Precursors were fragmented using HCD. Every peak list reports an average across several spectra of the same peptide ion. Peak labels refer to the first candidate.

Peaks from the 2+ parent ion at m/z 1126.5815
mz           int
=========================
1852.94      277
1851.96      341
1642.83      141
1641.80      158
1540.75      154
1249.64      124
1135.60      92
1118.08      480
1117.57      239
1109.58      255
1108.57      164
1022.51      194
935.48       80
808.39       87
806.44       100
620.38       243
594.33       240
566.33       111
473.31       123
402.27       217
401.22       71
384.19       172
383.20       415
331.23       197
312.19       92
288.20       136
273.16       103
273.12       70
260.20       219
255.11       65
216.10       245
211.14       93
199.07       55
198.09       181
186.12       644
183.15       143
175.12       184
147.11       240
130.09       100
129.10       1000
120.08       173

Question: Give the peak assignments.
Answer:
y1: 147.11
y2: 260.20
y3: 331.23
y4: 402.27
y5: 473.31
y6: 620.38
y8: 806.44
y9: 935.48
y10: 1022.51
y11: 1135.60
y12: 1249.64
y14: 1540.75
y15: 1641.80
y17: 1851.96
b2: 216.10
b3: 273.12
b4: 401.22
b10: 1117.57
y1-H2O: 129.10
y1-NH3: 130.09
b2-H2O: 198.09
b2-NH3: 199.07
b3-H2O: 255.11
b4-H2O: 383.20
b4-NH3: 384.19
b6-NH3: 594.33
b15-NH3 2+: 808.39
parent-NH3 2+: 1118.08
internal PI-CO: 183.15
internal GK: 186.12
internal PI: 211.14
internal SGK: 273.16
internal PIT: 312.19
imm F: 120.08
y15 iso1: 1642.83
y17 iso1: 1852.94

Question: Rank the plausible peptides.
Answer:
1) QSGKPITYQNLSEADFAAALK	confident